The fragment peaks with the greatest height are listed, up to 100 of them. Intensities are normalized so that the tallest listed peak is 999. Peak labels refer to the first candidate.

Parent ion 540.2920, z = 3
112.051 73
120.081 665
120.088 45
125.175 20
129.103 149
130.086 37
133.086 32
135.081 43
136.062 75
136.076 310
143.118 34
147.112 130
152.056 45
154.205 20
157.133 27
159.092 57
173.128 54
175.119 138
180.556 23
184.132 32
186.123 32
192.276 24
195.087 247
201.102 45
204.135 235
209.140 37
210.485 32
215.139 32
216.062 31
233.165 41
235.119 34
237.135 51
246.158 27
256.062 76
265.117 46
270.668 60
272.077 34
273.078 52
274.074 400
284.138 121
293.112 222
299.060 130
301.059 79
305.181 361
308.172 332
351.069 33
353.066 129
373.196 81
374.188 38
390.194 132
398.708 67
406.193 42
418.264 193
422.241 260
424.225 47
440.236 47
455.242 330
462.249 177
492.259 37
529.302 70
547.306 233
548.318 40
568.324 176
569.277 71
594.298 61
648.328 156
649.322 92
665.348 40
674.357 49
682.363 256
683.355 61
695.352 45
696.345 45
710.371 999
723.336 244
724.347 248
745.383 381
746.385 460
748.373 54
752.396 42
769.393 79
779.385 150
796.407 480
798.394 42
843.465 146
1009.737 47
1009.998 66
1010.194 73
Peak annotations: 147.11 -> y1+ | 204.14 -> y2+ | 305.18 -> y3+ | 418.26 -> y4+ | 547.31 -> y5+ | 710.37 -> y6+ | 195.09 -> b2+ | 308.17 -> b3+ | 455.24 -> b4+ | 568.32 -> b5+ | 682.36 -> b6+ | 796.41 -> b7+ | 398.71 -> b7++ | 129.10 -> y1-H2O+ | 130.09 -> y1-NH3+ | 186.12 -> y2-H2O+ | 529.30 -> y5-H2O+ | 779.39 -> b7-NH3+ | 390.19 -> b7-NH3++ | 215.14 -> int LT | 265.12 -> int YE-CO | 293.11 -> int YE | 406.19 -> int IYE | 120.08 -> immonium F | 136.08 -> immonium Y
What it could be:
1) GHIFLNNIYELTGK: 99%
Elemental formula: C75H115N19O21
Calculated mass: 1617.8515 Da
Share of listed intensity explained: 52%
Backbone bonds with an ion: 12 of 13
From protein: Protein tyrosine phosphatase (CCNA_03050, A0A0H3CC46)
Residues: 188-201
Organism: Caulobacter vibrioides
Another precursor seems to contribute: HVGVSNEFPWGVMR (3+), giving 175.12 -> y1+ | 237.14 -> b2+ | 462.25 -> y4+ | 594.30 -> b6+ | 648.33 -> y5+ | 723.34 -> b7+ | 745.38 -> y6+

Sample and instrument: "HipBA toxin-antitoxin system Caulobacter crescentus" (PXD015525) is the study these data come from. Derived from Caulobacter vibrioides NA1000. Sample details: strain: NA1000; material: cells; genotype: wild type; time: exponential phase; medium: PYE; extract: SCX fraction, IMAC phosphopeptide enrichment. Peptides were produced with trypsin as the protease. Fragmentation by HCD; spectra measured on Q Exactive.